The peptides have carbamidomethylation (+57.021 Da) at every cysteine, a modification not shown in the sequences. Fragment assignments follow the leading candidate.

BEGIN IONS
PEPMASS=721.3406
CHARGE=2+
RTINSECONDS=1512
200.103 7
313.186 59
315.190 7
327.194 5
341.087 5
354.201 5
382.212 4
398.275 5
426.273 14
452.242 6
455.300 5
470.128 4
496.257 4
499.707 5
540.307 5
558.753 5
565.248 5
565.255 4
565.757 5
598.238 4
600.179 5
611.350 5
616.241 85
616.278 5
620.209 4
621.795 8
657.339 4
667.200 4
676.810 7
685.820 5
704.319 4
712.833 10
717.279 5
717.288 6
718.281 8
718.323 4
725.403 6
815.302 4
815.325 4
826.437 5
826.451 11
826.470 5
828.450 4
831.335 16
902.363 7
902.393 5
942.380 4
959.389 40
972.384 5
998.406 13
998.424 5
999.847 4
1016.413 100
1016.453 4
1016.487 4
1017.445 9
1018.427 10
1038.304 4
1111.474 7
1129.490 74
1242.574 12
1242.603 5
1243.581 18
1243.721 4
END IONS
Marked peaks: 200.10 [b2]; 313.19 [b3]; 341.09 [int(PY(ph))]; 398.28 [a4]; 426.27 [b4]; 470.13 [int(PY(ph)E)]; 499.71 [y9-H2O^2+]; 540.31 [b6]; 565.25 [y10^2+]; 598.24 [y4-H2O]; 611.35 [b7]; 616.24 [y4]; 621.80 [y11^2+]; 676.81 [y12-H2O^2+]; 685.82 [y12^2+]; 712.83 [prec-NH3^2+]; 717.29 [y5]; 725.40 [b8]; 826.44 [b9]; 831.34 [y6]; 902.36 [y7]; 959.39 [y8]; 998.41 [y9-H2O]; 1016.41 [y9]; 1111.47 [y10-H2O]; 1129.49 [y10]; 1242.57 [y11]; 1243.58 [y11 isotope]
Best hit: AQILGGANTPY(ph)EK, probability 99%
Modified residues: phosphorylation on Y11
Elemental formula: C60H97N16O23P
Calculated mass: 1440.6650 Da
Intensity explained: 75%
Bond coverage: 9 of 12
Source protein: Ubiquitin-conjugating enzyme E2 T (UBE2T, Q9NPD8)
Precursor neutral mass: 1440.667 Da
Residues whose order the peaks leave open: P10-K13

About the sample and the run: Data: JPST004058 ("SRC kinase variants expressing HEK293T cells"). Sample species: Homo sapiens. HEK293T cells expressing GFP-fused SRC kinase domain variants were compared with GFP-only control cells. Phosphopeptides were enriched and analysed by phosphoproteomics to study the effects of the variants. Conditions of this sample: strain: HEK293T; material: cell lysate; extract: TiO2 phosphopeptide enrichment. Digestion of the proteins employed trypsin.